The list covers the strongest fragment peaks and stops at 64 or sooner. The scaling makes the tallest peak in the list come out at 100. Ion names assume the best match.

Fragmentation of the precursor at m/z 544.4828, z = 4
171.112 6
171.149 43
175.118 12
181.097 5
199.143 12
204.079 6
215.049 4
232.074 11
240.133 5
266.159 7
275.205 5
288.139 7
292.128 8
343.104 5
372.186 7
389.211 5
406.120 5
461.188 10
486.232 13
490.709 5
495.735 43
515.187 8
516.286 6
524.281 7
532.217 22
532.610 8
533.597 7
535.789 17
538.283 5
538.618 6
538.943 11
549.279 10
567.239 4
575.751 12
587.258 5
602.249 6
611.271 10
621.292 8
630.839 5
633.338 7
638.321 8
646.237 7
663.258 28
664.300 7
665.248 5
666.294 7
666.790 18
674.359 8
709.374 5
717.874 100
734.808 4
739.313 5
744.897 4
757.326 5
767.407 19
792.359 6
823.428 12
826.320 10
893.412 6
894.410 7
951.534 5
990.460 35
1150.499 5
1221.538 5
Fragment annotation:
mz,ion
275.205,y2
549.279,y4
664.300,y5
792.359,y6
893.412,y7
990.460,y8
495.735,y8(2+)
1150.499,y9
575.751,y9(2+)
1221.538,y10
611.271,y10(2+)
372.186,b3
532.217,b4
663.258,b5
826.320,b6
567.239,y9-NH3(2+)
666.294,y11-H2O(2+)
666.790,y11-NH3(2+)
240.133,b2-H2O
515.187,b4-NH3
646.237,b5-NH3
406.120,internal NC[+57.0215]M
Call: KENC[+57.0215]MYQAC[+57.0215]PTQDC[+57.0215]NKK (very high)
Share of listed intensity explained: 38%
Cleavages seen: 12 of 16
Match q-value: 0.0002
Measured neutral mass: 2173.902 Da
Order not shown by the fragments: K1-N3, C14-N15

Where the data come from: Organisms in this study: Homo sapiens and Mus musculus. The protease used was trypsin. Recorded on Q Exactive.